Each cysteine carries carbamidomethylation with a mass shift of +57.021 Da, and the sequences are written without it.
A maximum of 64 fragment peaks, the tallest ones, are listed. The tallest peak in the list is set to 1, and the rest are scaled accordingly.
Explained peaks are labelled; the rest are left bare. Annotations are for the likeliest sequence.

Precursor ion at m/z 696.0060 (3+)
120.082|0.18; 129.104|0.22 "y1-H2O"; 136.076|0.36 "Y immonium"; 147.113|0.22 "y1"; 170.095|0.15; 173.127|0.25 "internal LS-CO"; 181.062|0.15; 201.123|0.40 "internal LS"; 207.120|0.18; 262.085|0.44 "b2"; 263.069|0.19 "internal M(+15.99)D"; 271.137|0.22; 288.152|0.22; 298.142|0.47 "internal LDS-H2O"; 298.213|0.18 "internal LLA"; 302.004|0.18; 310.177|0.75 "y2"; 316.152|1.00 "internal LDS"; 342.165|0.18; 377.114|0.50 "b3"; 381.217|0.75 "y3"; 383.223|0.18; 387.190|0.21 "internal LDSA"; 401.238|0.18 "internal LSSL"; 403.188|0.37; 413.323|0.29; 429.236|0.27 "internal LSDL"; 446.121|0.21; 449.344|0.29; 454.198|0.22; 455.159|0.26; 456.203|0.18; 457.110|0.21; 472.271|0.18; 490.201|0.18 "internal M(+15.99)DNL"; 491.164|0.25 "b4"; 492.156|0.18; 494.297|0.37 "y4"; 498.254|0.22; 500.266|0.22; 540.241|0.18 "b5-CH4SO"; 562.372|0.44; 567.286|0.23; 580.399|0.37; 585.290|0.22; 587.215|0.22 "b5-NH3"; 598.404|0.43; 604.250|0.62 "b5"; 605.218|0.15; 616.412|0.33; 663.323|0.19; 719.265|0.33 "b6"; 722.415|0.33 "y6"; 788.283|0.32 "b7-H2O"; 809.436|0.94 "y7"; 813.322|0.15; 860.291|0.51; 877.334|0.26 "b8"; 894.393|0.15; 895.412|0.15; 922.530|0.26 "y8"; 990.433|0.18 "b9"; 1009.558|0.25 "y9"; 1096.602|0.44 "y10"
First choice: NM(+15.99)DNLDSALSSLSDLLAYK
Estimated confidence: 99%
Monoisotopic mass: 2084.9936 Da; Precursor error: +1.2 ppm; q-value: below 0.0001; Measured neutral mass: 2084.996 Da

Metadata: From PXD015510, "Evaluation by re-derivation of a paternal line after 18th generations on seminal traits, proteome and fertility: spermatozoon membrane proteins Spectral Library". Sample organism: Oryctolagus cuniculus cuniculus. Recorded for this sample: strain: paternal line R; material: spermatozoa. Peptides were generated by digestion with trypsin. Instrument for these spectra: TripleTOF 5600.